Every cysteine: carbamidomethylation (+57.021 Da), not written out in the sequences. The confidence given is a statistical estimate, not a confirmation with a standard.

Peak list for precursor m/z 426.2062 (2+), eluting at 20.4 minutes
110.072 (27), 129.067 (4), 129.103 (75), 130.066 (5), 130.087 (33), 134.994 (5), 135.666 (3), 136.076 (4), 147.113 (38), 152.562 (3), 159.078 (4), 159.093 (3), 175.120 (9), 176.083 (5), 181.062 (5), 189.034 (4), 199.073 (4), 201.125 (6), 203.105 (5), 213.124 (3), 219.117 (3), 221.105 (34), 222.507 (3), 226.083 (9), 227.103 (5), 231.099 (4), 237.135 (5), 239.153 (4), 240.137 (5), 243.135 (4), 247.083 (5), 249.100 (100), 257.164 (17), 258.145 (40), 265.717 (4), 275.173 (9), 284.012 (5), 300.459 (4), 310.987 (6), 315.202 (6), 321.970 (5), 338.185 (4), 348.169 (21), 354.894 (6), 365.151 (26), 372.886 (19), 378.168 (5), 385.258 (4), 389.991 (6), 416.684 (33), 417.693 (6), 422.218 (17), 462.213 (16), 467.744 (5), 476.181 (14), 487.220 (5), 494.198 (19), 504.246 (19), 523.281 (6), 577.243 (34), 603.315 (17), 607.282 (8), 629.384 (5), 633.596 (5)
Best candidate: [-17.0265]-QHVNDQK
Confidence in the match: 0.98
Runners-up: none
Modified residues: cyclisation to pyroglutamate on the N-terminus | Formula: C35H54N12O13 | Calculated mass: 850.3933 Da | Precursor error: +5.3 ppm | Explained intensity: 60% | Protein match: Cingulin (CGN, Q9P2M7) | Protein's organism: Homo sapiens
Annotation: 110.072 (immonium H) | 129.103 (y1-18) | 130.087 (y1-17) | 147.113 (y1) | 221.105 (a2) | 237.135 (internal HV) | 249.100 (b2) | 257.164 (y2-18) | 258.145 (y2-17) | 275.173 (y2) | 348.169 (b3) | 417.693 (precursor-17^2+) | 462.213 (b4) | 487.220 (y4-17) | 504.246 (y4) | 577.243 (b5) | 603.315 (y5)

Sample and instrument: Sample organism: Homo sapiens. Enzyme used for proteolysis: trypsin. Peptides were fragmented with HCD.